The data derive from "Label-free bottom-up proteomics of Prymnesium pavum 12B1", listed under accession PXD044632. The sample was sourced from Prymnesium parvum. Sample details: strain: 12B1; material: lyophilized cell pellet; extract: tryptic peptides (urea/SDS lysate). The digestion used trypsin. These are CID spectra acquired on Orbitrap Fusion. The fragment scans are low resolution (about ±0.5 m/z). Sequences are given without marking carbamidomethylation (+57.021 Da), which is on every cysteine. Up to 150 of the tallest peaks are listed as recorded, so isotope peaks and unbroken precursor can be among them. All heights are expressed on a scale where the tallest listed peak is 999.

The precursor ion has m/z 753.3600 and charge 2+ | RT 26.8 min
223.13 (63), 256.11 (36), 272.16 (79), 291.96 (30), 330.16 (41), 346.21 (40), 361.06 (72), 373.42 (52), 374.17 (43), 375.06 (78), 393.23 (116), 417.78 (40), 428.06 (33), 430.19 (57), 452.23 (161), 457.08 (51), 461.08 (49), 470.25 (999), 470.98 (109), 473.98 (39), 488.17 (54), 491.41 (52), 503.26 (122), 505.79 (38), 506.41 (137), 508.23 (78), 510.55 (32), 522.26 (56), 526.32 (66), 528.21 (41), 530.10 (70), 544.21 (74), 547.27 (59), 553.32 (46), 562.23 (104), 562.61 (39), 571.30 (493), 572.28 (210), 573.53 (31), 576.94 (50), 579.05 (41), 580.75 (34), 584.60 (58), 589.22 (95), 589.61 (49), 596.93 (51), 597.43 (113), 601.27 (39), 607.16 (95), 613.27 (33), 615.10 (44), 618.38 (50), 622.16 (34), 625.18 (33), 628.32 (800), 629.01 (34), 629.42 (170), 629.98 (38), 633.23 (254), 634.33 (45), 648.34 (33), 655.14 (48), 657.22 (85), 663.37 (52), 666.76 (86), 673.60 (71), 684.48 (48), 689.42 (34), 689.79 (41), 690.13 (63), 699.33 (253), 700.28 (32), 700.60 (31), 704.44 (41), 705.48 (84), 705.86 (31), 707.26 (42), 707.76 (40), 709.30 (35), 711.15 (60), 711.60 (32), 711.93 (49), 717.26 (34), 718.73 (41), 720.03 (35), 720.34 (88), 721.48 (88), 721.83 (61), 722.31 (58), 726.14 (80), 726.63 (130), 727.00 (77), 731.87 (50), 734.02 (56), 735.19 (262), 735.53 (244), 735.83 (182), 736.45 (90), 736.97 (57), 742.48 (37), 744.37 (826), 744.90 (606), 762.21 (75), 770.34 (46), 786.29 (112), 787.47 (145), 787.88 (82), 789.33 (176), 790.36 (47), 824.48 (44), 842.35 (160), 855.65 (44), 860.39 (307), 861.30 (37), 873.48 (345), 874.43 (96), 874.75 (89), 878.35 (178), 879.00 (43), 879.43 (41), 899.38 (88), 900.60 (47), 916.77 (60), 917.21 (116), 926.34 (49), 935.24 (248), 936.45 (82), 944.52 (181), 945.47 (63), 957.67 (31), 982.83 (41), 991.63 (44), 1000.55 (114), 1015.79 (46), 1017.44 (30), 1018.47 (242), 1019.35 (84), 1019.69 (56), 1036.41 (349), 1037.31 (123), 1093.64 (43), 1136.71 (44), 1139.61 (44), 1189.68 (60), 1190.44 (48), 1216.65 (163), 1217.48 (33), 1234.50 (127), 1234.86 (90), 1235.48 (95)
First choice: SSAASSAASSAGTPTPR (prob. 99%)
Formula: C59H100N20O26
Calculated mass: 1504.7118 Da
Backbone bonds with an ion: 8 of 16
Organism: Prymnesium parvum
Interpreted peaks:
- y2, 272.16
- y4, 470.25
- y5, 571.30
- y6, 628.32
- y7, 699.33
- y8, 786.29
- y9, 873.48
- y10, 944.52
- b7, 562.23
- b8, 633.23
- b9, 720.34
- b11, 878.35
- b12, 935.24
- b13, 1036.41
- b15, 1234.50
- y4-H2O, 452.23
- y5-H2O, 553.32
- b7-H2O, 544.21
- b10-H2O, 789.33
- b11-H2O, 860.39
- b13-H2O, 1018.47
- precursor-H2O++, 744.37
- y5 iso1, 572.28
- b8 iso1, 634.33
- y7 iso1, 700.28
- b10-H2O iso1, 790.36
- b11-H2O iso1, 861.30
- y9 iso1, 874.43
- y10 iso1, 945.47
- b13-H2O iso1, 1019.35
- b13 iso1, 1037.31